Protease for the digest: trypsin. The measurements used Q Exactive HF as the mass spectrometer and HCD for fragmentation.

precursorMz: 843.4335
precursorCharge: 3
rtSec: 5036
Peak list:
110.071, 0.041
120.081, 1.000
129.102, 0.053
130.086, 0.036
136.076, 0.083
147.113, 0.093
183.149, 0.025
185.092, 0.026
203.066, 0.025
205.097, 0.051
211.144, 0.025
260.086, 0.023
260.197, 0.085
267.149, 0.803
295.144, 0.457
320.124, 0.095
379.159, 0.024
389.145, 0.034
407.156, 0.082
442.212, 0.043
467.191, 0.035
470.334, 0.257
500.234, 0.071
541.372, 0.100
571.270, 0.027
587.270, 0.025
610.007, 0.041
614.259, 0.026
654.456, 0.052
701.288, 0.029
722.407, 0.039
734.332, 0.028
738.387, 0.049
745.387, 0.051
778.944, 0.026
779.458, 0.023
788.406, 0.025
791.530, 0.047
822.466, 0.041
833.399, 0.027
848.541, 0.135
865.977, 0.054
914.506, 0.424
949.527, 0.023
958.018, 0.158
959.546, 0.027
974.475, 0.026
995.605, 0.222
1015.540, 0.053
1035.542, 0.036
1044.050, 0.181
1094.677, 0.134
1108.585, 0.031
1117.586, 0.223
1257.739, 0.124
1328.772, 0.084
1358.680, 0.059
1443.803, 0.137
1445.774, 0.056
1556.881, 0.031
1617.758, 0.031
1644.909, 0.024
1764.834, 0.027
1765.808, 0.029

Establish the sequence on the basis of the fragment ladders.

With a charge of 3+, the precursor at m/z 843.4335 amounts to 2527.279 Da as a neutral molecule.

y series, read from the C-terminus, beginning at water plus a proton (19.018):
y1 147.113: +128.095 = K
y2 260.197: +113.084 = L/I
y4 470.334: +210.137 = tentatively L/I + P, order unknown
y5 541.372: +71.038 = A
y6 654.456: +113.084 = L/I
y8 848.541: +194.085 = tentatively G + H, order unknown
y9 995.605: +147.064 = F
y10 1094.677: +99.072 = V
y11 1257.739: +163.062 = Y
y12 1328.772: +71.033 = A
y13 1443.803: +115.031 = D
y14 1556.881: +113.078 = L/I
Between the last y ion and the whole peptide (MH+): 971.40 = a gap, left open

b ions in order from the N-terminus, measured from a proton (1.007):
b2 295.144: +294.137 = perhaps F + F
b3 442.212: +147.068 = F
b5 614.259: +172.047 = tentatively D + G, order unknown
b6 701.288: +87.029 = S

b 701.288 plus y 1556.881 differs from the neutral mass plus two protons by 271.12 = tentatively D + R, order unknown

Together the steps give [gap 294.137]F[gap 172.047]S[gap 271.12]LDAYVF[gap 194.085]LA[gap 210.137]LK, with each open stretch written as its mass. L stands for leucine or isoleucine, which have the same mass.

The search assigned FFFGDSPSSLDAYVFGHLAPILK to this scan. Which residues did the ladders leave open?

The gap of 294.137 is FF, calculated 294.137.
The gap of 172.047 is GD, calculated 172.048.
The gap of 271.12 is PSS, calculated 271.117.
The gap of 194.085 is GH, calculated 194.080.
The gap of 210.137 is PI, calculated 210.137.
Whole peptide: calculated 2527.279 Da, measured 2527.279.

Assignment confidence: very strong, 99%
What each peak is:
Imm-F	120.08
a2	267.15
b2	295.14
y17++	914.51
y4	470.33
y21++	1117.59
y9	995.61
y20++	1044.05
y18++	958.02
y13	1443.80
y8	848.54
y10	1094.68
y11	1257.74
y5	541.37
internal-FGD	320.12
y1	147.11
y2	260.20
y12	1328.77
Imm-Y	136.08
internal-FGDS	407.16
internal-PSSLD	500.23
y16++	865.98
y1-H2O	129.10
y19++	1015.54
y6	654.46
internal-FG	205.10
y21+++	745.39
b3	442.21
Imm-H	110.07
y15++	822.47
y13++	722.41
y1-NH3	130.09
y20-NH3++	1035.54
internal-FFGD	467.19
y21-H2O++	1108.59
y14	1556.88
b6	701.29
internal-PSSLDA	571.27
y14++	778.94
b5	614.26
internal-SP	185.09
internal-DS	203.07
internal-PI	211.14
internal-PI-CO	183.15
internal-GDS	260.09